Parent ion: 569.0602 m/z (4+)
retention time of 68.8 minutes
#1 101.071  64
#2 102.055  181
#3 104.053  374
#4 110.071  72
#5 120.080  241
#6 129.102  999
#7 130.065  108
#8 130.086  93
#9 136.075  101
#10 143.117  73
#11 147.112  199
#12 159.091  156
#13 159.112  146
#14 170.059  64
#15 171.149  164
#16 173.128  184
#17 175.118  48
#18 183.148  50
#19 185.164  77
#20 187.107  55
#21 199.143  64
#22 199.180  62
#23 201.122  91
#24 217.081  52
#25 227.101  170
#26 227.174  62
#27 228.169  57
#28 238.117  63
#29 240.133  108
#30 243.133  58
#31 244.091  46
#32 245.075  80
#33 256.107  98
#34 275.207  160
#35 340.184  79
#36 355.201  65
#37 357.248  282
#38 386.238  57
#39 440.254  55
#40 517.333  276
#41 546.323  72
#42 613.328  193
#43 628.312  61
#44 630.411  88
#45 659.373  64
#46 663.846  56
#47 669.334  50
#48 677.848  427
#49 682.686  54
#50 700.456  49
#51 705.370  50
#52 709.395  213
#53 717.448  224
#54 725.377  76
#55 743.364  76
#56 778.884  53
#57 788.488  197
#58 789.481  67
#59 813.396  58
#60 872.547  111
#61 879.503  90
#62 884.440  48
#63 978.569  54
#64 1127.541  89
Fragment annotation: 147.112: y1 +K, 275.207: y2 +K, 517.333: y4 +LE, 630.411: y5 +I, 717.448: y6 +S, 788.488: y7 +A, 682.686: y17³⁺, 725.377: y18³⁺ +K, 228.169: b2 +VK, 613.328: b10²⁺, 677.848: b11²⁺ +E, 743.364: b12²⁺ +M, 778.884: b13²⁺ +A, 129.102: y1-H2O, 130.086: y1-NH3, 386.238: y3-H2O, 669.334: b11-NH3²⁺, 813.396: b14-H2O²⁺, 101.071: imm(Q), 102.055: imm(E), 104.053: imm(M)
Peptide candidates:
  VKDEIQRLENEMASILEKK, 99%
Error: +0.9 ppm; Matched intensity: 50%; Cleavages seen: 10 of 18; From protein: Coiled-coil domain-containing protein 39 (CCDC39, Q9UFE4); Location: 97-115; Precursor neutral mass: 2272.212 Da; Stretches of unproven order: D3-N10, L16-E17

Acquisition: The sample was sourced from Homo sapiens. Sample conditions: material: ejaculated spermatozoa. Proteins were proteolysed with trypsin. The experiment used HCD for fragmentation.